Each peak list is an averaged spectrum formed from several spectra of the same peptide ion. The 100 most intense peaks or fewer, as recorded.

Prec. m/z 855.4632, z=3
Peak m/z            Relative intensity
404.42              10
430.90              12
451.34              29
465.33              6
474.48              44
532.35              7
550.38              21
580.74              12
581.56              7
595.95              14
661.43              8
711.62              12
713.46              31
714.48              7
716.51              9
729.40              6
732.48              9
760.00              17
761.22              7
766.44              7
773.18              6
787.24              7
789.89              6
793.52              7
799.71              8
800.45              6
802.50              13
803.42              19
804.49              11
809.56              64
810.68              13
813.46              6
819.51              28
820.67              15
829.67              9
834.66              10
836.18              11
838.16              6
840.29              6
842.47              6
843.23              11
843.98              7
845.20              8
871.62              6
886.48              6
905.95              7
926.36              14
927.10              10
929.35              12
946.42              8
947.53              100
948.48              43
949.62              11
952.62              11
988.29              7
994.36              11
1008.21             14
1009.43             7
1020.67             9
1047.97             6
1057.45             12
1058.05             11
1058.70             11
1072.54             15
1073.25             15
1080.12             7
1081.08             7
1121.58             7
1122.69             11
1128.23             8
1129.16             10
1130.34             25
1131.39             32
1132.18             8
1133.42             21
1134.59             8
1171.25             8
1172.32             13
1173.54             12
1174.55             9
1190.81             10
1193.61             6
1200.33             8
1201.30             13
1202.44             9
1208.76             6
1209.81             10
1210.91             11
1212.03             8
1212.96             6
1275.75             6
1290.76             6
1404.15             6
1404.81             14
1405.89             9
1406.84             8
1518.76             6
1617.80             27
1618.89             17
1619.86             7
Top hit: [iTRAQ8plex]-VQEAAGC[Carbamidomethyl]LGVDNVPHYVK[iTRAQ8plex]
Reliability: very high, 99%
Next best: none
Mods: an iTRAQ 8-plex tag on the N-terminus, carbamidomethylation on C7 and an iTRAQ 8-plex tag on K18; Formula: C99[13C]14H182N30[15N]2O33S; Intensity explained: 44%; Protein: Probable 2-carboxy-D-arabinitol-1-phosphatase (At5g22620, Q9FNJ9); Residues whose order the peaks leave open: V1-E3, G6-C7, P14-H15
Fragment assignments: 451.34: y1+, 474.48: y5++, 550.38: y2+, 595.95: b9++, 661.43: b3+, 713.46: y3+, 716.51: y10++, 732.48: b4+, 760.00: b12++, 773.18: y11++, 800.45: b13-H2O++, 803.42: b5+, 804.49: b5+ isotope, 809.56: b13++, 842.47: b6-H2O+, 926.36: b15++, 947.53: y5+, 948.48: y5+ isotope, 952.62: y15++, 1008.21: b16++ or y16-H2O++, 1057.45: b17++, 1275.75: y8+, 1404.81: b11+, 1405.89: b11+ isotope, 1518.76: b12+, 1617.80: b13+, 1618.89: b13+ isotope

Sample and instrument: Species of origin: Arabidopsis thaliana. For these spectra the fragmentation method was CID. MS2 resolution: low (0.5 m/z tolerance).